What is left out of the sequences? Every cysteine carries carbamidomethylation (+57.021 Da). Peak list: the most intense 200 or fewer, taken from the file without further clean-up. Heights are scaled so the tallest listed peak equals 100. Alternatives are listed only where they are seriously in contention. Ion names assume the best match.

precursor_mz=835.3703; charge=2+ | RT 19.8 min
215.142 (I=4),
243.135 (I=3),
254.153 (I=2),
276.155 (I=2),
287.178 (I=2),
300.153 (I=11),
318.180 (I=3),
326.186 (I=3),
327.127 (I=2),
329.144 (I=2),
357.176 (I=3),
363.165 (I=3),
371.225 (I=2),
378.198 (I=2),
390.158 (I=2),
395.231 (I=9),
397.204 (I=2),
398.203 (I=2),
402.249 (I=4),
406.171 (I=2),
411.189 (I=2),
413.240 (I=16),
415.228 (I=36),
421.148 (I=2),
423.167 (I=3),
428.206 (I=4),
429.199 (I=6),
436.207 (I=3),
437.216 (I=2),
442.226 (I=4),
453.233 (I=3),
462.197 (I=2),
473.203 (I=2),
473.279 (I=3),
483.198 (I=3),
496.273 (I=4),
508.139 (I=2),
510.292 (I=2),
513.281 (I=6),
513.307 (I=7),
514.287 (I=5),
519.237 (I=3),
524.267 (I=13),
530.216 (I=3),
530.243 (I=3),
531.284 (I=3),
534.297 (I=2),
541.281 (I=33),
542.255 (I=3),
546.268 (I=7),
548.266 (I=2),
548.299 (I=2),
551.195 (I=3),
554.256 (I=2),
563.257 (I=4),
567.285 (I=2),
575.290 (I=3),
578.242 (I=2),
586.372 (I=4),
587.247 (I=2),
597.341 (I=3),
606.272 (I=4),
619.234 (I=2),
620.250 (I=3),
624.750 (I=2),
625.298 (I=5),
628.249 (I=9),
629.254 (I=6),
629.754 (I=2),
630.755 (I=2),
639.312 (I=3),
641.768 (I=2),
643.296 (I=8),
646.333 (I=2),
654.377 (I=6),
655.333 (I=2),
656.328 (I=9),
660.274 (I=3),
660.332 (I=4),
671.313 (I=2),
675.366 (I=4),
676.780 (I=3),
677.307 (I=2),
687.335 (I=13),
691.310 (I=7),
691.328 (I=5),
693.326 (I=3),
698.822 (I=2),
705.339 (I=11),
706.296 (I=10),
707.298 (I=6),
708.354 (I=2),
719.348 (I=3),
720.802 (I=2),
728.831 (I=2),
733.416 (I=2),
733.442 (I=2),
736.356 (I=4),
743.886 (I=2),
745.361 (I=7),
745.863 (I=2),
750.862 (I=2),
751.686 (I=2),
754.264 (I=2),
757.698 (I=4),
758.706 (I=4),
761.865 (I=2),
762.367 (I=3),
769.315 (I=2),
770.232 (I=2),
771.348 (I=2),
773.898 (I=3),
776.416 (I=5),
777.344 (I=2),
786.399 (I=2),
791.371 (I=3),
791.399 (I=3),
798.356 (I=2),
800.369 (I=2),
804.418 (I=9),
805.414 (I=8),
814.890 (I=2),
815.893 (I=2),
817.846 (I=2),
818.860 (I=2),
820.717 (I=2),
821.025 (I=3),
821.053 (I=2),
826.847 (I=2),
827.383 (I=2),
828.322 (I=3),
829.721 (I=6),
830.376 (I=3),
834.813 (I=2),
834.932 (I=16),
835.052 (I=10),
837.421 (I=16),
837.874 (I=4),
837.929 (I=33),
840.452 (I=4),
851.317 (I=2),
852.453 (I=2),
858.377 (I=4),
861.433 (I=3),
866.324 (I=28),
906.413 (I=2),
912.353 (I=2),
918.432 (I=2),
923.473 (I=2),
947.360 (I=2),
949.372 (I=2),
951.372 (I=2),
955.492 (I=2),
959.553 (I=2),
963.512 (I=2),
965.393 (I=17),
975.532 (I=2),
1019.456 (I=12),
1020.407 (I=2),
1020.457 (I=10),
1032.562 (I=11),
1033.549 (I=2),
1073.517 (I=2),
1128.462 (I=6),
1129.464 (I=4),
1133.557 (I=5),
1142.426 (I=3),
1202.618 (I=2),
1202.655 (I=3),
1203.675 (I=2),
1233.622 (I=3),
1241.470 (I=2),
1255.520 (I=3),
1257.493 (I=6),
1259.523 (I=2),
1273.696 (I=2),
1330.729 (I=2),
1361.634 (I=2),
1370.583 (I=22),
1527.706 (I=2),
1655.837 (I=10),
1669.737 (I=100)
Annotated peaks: y(3) +NGK at 318.180 | y(4) +P at 415.228 | y(5) +M at 546.268 | y(6) +C at 706.296 | y(7) +C at 866.324 | y(8) +V at 965.393 | y(8)^2 at 483.198 | y(9) +Y at 1128.462 | y(10) +E at 1257.493 | y(11) +L at 1370.583 | b(3) +EGI at 300.153 | b(4) +L at 413.240 | b(6) +EY at 705.339 | b(7) +V at 804.418 | b(10) +CCM at 1255.520 | y(10)-18^2 at 620.250 | y(11)-18^2 at 676.780 | b(4)-18 at 395.231 | b(5)-18 at 524.267 | b(6)-18 at 687.335 | b(7)-18 at 786.399 | a(7) at 776.416 | parent-17^2 at 826.847 | parent at 1669.737 | YVC internal at 423.167 | y(6)+i at 707.298 | b(7)+i at 805.414 | y(9)+i at 1129.464
Assignment: EGILEYVCCMPNGK
Certainty: 99%
Elemental formula: C70H112N18O23S3
Share of listed intensity explained: 39%
Backbone bonds with an ion: 9 of 13
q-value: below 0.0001
From protein: Lipoprotein (Amuc_0524, B2UNZ2)
Taxon: Akkermansia muciniphila

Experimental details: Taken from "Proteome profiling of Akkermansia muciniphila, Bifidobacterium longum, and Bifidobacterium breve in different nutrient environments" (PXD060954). The sample was sourced from Akkermansia muciniphila ATCC BAA-835. Experimental condition: strain: ATCC BAA-835; treatment: monoculture; medium: BHI base medium; material: cell pellet; time: 24 h. The peptides result from digestion with trypsin. For these measurements the instrument was timsTOF Pro.